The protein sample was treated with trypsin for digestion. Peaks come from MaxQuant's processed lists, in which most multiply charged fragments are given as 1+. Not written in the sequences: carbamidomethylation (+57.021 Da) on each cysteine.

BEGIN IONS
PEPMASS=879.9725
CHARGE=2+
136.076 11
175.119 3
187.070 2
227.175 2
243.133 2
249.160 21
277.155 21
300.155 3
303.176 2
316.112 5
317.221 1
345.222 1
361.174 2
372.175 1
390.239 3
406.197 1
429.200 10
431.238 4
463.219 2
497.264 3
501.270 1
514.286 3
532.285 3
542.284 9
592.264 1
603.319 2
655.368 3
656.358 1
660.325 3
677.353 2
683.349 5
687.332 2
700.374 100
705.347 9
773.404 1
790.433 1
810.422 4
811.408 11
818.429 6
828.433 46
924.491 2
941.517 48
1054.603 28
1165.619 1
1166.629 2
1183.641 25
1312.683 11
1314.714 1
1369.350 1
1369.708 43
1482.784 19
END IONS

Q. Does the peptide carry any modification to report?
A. No, none.

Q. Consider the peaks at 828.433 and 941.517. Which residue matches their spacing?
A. Peak-to-peak difference 113.084; matches leucine or isoleucine (L/I), residue mass 113.084.

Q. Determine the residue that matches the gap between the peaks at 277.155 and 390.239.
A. The gap equals 113.084 and corresponds to leucine or isoleucine (L/I), which has a residue mass of 113.084.

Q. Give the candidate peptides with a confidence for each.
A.
* YLLGEELLQPATGAGAR (confidence 99%)

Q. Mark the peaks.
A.
136.076: immonium Y
175.119: y1
187.070: internal-GE
227.175: internal-LL
243.133: internal-EL
249.160: a2
277.155: b2
300.155: internal-LGE
303.176: y3
316.112: internal-GEE
372.175: internal-EEL
390.239: b3
429.200: internal-LGEE
431.238: y5
532.285: y6
603.319: y7
677.353: a6
683.349: y8-NH3
687.332: b6-H2O
700.374: y8
705.347: b6
790.433: a7
810.422: y9-H2O
811.408: y9-NH3
818.429: b7
828.433: y9
924.491: y10-NH3
941.517: y10
1054.603: y11
1165.619: y12-H2O
1166.629: y12-NH3
1183.641: y12
1312.683: y13
1369.708: y14
1482.784: y15

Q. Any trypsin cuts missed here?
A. Missed cleavages: none.

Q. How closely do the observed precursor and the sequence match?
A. The computed m/z is 879.9729; the error is therefore -0.4 ppm.

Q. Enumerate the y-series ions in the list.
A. y1, y3, y5, y6, y7, y8, y9, y10, y11, y12, y13, y14 and y15.